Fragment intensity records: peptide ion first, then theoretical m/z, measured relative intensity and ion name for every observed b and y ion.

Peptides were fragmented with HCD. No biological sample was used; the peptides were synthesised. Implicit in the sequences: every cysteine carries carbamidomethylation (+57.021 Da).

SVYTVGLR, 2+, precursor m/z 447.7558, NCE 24
175.119:202[y1] 187.108:3474[b2] 222.650:22[y4++] 273.174:25[y5++] 288.203:104[y2]
345.224:1631[y3] 350.171:437[b3] 354.706:1495[y6++] 404.240:40[y7++] 444.293:2224[y4]
451.219:216[b4] 545.341:3349[y5] 550.287:15[b5] 607.309:6[b6] 708.404:9999[y6]
807.472:31[y7]

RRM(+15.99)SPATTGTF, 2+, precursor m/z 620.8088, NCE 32
166.086:2141[y1] 267.134:1882[y2] 313.210:398[b2] 324.155:496[y3] 408.711:612[b7++]
425.203:366[y4] 459.235:547[b8++] 487.745:479[b9++] 526.251:619[y5] 538.269:1537[b10++]
547.277:9999[b4] 694.341:1141[y7] 781.373:665[y8]

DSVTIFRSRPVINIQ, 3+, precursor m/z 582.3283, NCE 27
147.076:2270[y1] 203.066:333[b2] 260.160:370[y2] 302.135:53[b3] 374.203:32[y3]
403.182:55[b4] 531.788:53[b9++] 615.359:88[y10++] 629.849:162[b11++] 671.901:140[y11++]
686.391:1002[b12++] 722.425:780[y12++] 743.412:9999[b13++] 771.959:472[y13++] 799.954:7680[b14++]

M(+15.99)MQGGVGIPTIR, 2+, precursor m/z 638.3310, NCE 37
175.119:2695[y1] 279.083:3398[b2] 288.203:604[y2] 389.251:436[y3] 407.142:532[b3]
464.163:158[b4] 486.303:9999[y4] 521.185:173[b5] 599.388:954[y5] 620.253:111[b6]
656.409:7992[y6] 677.275:98[b7] 755.477:1582[y7] 812.499:3347[y8] 869.520:8686[y9]
997.579:8647[y10]

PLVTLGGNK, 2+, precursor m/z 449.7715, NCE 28
147.113:884[y1] 211.144:7162[b2] 261.156:275[y2] 310.213:1691[b3] 318.177:319[y3]
375.199:1853[y4] 401.245:119[y8++] 411.260:601[b4] 488.283:1339[y5] 524.344:179[b5]
581.366:69[b6] 589.330:5434[y6] 688.399:9999[y7] 752.430:194[b8] 801.483:5537[y8]

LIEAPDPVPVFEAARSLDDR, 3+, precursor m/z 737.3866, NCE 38
175.119:3298[y1] 227.175:3369[b2] 290.146:5195[y2] 356.218:1744[b3] 427.255:164[b4]
452.236:363[y8++] 518.257:191[y4] 639.335:228[b6] 688.352:3867[y12++] 737.886:633[y13++]
786.412:9999[y14++] 843.926:438[y15++] 892.452:1527[y16++] 927.971:400[y17++] 992.492:764[y18++]

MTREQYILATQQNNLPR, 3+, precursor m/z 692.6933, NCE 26
175.119:1012[y1] 272.172:9999[y2] 323.652:161[b5++] 371.204:312[y6++] 385.256:1808[y3]
389.197:294[b3] 405.184:1756[b6++] 435.233:648[y7++] 461.726:2292[b7++] 485.757:1483[y8++]
499.299:1478[y4] 518.268:2020[b8++] 521.275:561[y9++] 553.787:981[b9++] 577.817:525[y10++]
604.311:851[b10++] 613.342:4338[y5] 646.298:1218[b5] 668.340:295[b11++] 732.369:446[b12++]
741.400:6908[y6] 789.391:168[b13++] 809.361:5009[b6] 846.412:688[b14++] 869.459:4440[y7]
902.954:1254[b15++] 922.445:7406[b7] 970.506:5151[y8] 1035.529:3921[b8] 1041.544:4065[y9]
1106.566:3183[b9] 1154.628:1970[y10] 1207.614:1080[b10] 1335.673:463[b11] 1463.731:111[b12]

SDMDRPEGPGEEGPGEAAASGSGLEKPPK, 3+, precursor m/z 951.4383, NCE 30
147.113:265[y1] 244.166:1461[y2] 341.218:9999[y3] 428.250:418[y8++] 456.761:677[y9++]
469.313:2444[y4] 500.277:1445[y10++] 535.796:1109[y11++] 571.314:1285[y12++] 586.238:928[b11++]
598.356:755[y5] 605.235:4177[b5] 606.833:1416[y13++] 650.759:618[b12++] 679.270:832[b13++]
727.796:396[b14++] 748.391:3545[y16++] 756.307:1334[b15++] 768.461:1412[y7] 776.902:3359[y17++]
820.828:4826[b16++] 831.330:3005[b7] 841.423:999[y18++] 855.493:1485[y8] 856.347:3547[b17++]
888.352:2556[b8] 891.865:3569[b18++] 912.515:4436[y9] 927.384:1765[b19++] 982.982:623[y21++]
999.547:7260[y10] 1011.492:1048[y22++] 1042.426:863[b10] 1070.584:6420[y11] 1124.540:835[y24++]
1141.621:4895[y12] 1171.468:2666[b11] 1212.658:4096[y13] 1300.511:4545[b12] 1357.532:5000[b13]
1398.722:542[y15] 1495.775:669[y16] 1640.649:751[b16]

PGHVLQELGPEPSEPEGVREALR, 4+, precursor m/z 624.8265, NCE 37
155.081:906[b2] 175.119:1271[y1] 288.203:130[y2] 292.140:1228[b3] 316.679:519[b6++]
359.240:404[y3] 381.201:742[b7++] 391.209:1189[b4] 400.741:596[y7++] 447.237:759[y12+++]
504.293:944[b5] 513.788:2661[y9++] 578.309:248[y10++] 621.826:1659[y11++] 622.318:1004[y17+++]
632.352:734[b6] 670.341:9999[b19+++] 670.352:9999[y12++] 671.344:2361[b13++] 734.873:821[y13++]
735.865:316[b14++] 761.394:1468[b7] 783.400:1549[y14++] 784.391:677[b15++] 800.474:164[y7]
811.910:2254[y15++] 868.452:295[y16++] 874.478:409[b8] 931.500:798[b9]

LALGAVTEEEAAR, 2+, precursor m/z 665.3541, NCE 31
175.119:2312[y1] 185.128:5175[b2] 246.156:460[y2] 298.213:383[b3] 317.193:580[y3]
355.234:787[b4] 426.271:1124[b5] 446.236:776[y4] 573.293:894[y11++] 575.278:1606[y5]
704.321:2479[y6] 805.369:9999[y7] 904.437:5800[y8] 975.474:2228[y9] 1032.496:7118[y10]
1145.580:1544[y11] 1216.617:953[y12]

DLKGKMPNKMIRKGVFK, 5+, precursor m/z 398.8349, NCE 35
147.113:9999[y1] 197.128:757[y3++] 229.118:964[b2] 294.181:3278[y2] 326.869:299[y8+++]
337.189:409[b6++] 357.213:420[b3] 367.737:389[y6++] 369.567:388[y9+++] 414.235:1204[b4]
424.279:2917[y7++] 439.932:4177[y11+++] 450.271:1033[y4] 483.612:680[y12+++] 489.799:3623[y8++]
526.311:707[y13+++] 533.306:454[b14+++] 542.330:978[b5] 545.318:1514[y14+++] 553.847:1822[y9++]
578.366:475[y5] 610.868:2450[y10++] 659.395:2842[y11++] 724.915:863[y12++] 847.551:503[y7]
978.592:405[y8]

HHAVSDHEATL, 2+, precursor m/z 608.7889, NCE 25
233.150:1186[y2] 275.125:5034[b2] 457.199:5161[b8++] 492.718:9999[b9++] 540.259:3676[y10++]
543.242:9164[b10++] 570.288:1048[y5] 871.416:1167[y8] 913.391:884[b8] 942.453:5244[y9]
984.428:872[b9] 1079.512:1274[y10]

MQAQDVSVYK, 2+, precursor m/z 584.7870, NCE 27
147.113:820[y1] 260.106:4851[b2] 310.176:1001[y2] 331.143:1249[b3] 409.245:132[y3]
419.719:81[y7++] 496.277:1322[y4] 519.267:548[y9++] 595.345:862[y5] 710.372:1481[y6]
838.430:1780[y7] 909.468:9999[y8] 1037.526:852[y9]

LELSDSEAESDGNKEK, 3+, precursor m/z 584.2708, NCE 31
147.113:1766[y1] 243.134:7240[b2] 276.155:543[y2] 288.161:222[y5++] 356.218:251[b3]
389.190:333[y7++] 453.712:282[y8++] 489.230:649[y9++] 553.752:400[y10++] 575.315:1754[y5]
597.268:1712[y11++] 654.781:1957[y12++] 690.342:975[y6] 698.297:5576[y13++] 754.839:9999[y14++]
777.374:2093[y7] 819.360:2331[y15++] 906.416:1283[y8] 977.453:1566[y9] 1106.496:415[y10]
1193.528:343[y11] 1395.587:291[y13]